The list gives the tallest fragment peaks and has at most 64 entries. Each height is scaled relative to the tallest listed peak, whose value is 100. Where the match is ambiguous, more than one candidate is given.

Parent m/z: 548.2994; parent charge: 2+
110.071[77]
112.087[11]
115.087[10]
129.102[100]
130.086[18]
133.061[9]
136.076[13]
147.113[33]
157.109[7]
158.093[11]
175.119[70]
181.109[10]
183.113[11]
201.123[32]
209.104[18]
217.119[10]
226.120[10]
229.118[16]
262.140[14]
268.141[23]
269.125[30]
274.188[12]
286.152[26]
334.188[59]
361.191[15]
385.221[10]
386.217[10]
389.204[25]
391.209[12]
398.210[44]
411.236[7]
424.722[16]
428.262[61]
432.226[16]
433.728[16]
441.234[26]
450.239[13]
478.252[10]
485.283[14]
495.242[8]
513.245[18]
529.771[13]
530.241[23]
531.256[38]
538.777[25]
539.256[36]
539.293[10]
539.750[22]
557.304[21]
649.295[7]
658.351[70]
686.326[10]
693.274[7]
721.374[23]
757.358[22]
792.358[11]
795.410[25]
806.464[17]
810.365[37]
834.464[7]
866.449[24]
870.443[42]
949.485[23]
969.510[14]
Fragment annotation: 147.113 is y1 +K; 262.140 is y2 +D; 721.374 is b6; 361.191 is b6^2; 834.464 is b7 +L; 949.485 is b8 +D; 129.102 is y1-H2O; 130.086 is y1-NH3; 806.464 is a7; 539.293 is precursor-H2O^2; 110.071 is imm. H; 112.087 is imm. R-NH3
Best hit: RHLAENLDK (90%)
Formula: C46H78N16O15
Error: +0.9 ppm
Cleavages seen: 3 of 8
Neutral mass: 1094.584 Da
Order not fixed by the main ion series: R1-N6

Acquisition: The protease used was trypsin. These are HCD spectra acquired on Orbitrap Exploris 480.